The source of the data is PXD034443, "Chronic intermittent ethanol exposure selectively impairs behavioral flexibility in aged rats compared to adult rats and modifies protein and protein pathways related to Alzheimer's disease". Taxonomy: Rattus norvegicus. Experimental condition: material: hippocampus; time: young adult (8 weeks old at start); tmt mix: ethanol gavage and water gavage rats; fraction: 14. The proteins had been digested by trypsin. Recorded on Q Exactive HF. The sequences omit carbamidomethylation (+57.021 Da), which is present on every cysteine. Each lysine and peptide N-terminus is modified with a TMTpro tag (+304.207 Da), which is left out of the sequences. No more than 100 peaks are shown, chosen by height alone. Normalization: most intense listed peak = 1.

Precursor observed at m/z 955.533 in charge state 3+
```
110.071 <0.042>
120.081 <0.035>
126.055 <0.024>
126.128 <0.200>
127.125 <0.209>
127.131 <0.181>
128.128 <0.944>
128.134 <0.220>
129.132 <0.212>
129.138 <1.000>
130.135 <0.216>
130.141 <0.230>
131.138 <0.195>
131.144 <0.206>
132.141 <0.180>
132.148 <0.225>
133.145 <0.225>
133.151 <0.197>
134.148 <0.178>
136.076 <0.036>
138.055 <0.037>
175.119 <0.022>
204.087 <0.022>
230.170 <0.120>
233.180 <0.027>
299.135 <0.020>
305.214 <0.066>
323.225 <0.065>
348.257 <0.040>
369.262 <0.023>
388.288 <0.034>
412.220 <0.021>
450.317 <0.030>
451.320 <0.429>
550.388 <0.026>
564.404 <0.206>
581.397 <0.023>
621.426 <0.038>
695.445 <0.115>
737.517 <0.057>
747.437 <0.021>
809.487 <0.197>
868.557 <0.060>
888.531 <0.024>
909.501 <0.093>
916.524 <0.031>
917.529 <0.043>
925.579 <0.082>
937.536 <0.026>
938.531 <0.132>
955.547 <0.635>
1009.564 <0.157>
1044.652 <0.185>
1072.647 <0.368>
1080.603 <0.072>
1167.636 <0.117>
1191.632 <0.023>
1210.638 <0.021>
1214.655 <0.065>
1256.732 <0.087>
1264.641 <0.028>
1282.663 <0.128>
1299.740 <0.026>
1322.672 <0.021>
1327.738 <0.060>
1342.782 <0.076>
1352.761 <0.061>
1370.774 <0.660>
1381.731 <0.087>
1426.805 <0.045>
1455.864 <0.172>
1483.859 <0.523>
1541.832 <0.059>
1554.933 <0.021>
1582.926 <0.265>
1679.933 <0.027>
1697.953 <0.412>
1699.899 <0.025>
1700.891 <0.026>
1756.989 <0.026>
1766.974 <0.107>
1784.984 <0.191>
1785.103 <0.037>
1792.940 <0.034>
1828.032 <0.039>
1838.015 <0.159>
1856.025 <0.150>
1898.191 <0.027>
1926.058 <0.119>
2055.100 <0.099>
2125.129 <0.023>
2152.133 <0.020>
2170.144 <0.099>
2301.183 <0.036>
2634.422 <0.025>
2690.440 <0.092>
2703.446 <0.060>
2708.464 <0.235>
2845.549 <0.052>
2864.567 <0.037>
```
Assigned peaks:
120.081 → F immonium
126.128 → tag reporter
127.125 → tag reporter
127.131 → tag reporter
128.128 → tag reporter
128.134 → tag reporter
129.132 → tag reporter
129.138 → tag reporter
130.135 → tag reporter
130.141 → tag reporter
131.138 → tag reporter
131.144 → tag reporter
132.141 → tag reporter
132.148 → tag reporter
133.145 → tag reporter
133.151 → tag reporter
134.148 → tag reporter
299.135 → int. PSN
305.214 → cleaved tag
369.262 → b1^2
412.220 → int. PSNI
451.320 → y1
564.404 → y2
695.445 → y3
737.517 → b1
809.487 → y4
868.557 → b2
925.579 → b3
938.531 → y5
1009.564 → y6
1044.652 → a4
1072.647 → b4
1080.603 → y7
1167.636 → y8
1256.732 → b6
1264.641 → y9-H2O
1282.663 → y9
1342.782 → a7
1352.761 → b7-H2O
1370.774 → b7
1381.731 → y10
1455.864 → a8
1483.859 → b8
1554.933 → a9
1582.926 → b9
1679.933 → b10-H2O
1697.953 → b10
1756.989 → a11
1766.974 → b11-H2O
1784.984 → b11
1792.940 → y14
1828.032 → a12
1838.015 → b12-H2O
1856.025 → b12
2152.133 → b15-H2O
2170.144 → b15
2301.183 → b16
2864.567 → precursor
Sequence: KMGFPSNIVDSAAENMIK, confident, 99%
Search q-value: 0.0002
Observed mass: 2863.577 Da
Stretches of unproven order: P5-S6